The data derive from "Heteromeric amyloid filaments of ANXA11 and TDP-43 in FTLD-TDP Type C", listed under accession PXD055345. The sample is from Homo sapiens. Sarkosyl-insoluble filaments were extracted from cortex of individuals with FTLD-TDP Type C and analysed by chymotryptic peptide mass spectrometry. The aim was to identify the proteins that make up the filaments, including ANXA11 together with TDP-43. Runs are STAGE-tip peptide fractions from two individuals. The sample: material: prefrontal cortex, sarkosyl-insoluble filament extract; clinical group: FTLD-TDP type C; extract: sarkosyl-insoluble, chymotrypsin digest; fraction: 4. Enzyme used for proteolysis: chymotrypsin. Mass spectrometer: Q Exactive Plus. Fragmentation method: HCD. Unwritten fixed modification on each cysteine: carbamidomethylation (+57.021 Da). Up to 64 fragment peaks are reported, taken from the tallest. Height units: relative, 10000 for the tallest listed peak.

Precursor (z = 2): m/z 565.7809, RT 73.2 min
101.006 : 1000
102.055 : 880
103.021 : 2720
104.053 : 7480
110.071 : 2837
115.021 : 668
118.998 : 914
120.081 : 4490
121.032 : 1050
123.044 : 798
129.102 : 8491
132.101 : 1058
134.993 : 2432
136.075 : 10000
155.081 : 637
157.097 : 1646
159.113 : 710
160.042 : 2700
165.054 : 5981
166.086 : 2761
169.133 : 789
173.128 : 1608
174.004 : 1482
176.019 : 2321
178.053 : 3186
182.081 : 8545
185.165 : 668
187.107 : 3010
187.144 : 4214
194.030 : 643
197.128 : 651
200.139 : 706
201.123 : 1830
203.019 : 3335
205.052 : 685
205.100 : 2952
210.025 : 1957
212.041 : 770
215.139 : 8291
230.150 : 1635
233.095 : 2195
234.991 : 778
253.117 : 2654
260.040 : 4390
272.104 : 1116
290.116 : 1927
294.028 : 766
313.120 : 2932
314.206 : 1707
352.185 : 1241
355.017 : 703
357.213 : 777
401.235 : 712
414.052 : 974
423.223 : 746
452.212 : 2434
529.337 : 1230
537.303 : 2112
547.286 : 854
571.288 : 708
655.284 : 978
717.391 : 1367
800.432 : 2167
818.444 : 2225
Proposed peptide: TKSIVGMTMY [secure, 99%]
Modified residues: none
Error: -3.5 ppm
Explained intensity: 28%
Cleavages seen: 5 of 9
From protein: Nck-associated protein 1 (NCKAP1, Q9Y2A7)
Precursor neutral mass: 1129.547 Da
Fragment annotation:
  104.05 M immonium
  136.08 Y immonium
  182.08 y1
  230.15 b2
  272.10 int(GMT-H2O)
  290.12 int(GMT)
  313.12 y2
  357.21 int(SIVG)
  529.34 b5
  717.39 b7
  800.43 b8-H2O
  818.44 b8